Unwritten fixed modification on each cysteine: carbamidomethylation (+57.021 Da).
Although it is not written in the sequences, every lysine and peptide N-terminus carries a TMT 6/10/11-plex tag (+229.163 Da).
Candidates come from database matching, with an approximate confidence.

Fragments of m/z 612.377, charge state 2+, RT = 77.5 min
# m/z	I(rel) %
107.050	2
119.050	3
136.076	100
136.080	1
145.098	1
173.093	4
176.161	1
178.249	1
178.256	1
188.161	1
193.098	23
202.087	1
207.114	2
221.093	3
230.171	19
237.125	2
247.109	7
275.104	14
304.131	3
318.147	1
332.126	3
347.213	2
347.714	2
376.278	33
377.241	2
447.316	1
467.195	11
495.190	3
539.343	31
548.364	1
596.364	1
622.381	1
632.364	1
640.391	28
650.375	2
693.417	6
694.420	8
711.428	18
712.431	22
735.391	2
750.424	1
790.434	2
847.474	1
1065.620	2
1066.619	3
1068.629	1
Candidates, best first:
* FAGTEIK	60%
Measured neutral mass: 1222.739 Da
Fragment ions:
230.17 cleaved tag
376.28 y(1)
377.24 b(1)
735.39 b(5)

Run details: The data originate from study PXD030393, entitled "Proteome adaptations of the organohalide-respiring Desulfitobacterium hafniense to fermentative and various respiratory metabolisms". Organism(s): Desulfitobacterium hafniense DCB-2. Sample conditions: strain: DCB-2; material: cells; extract: OFF-Gel peptide fraction; fraction: 06. Peptides were generated by digestion with trypsin. Mass spectrometer Orbitrap Fusion Lumos, fragmentation HCD.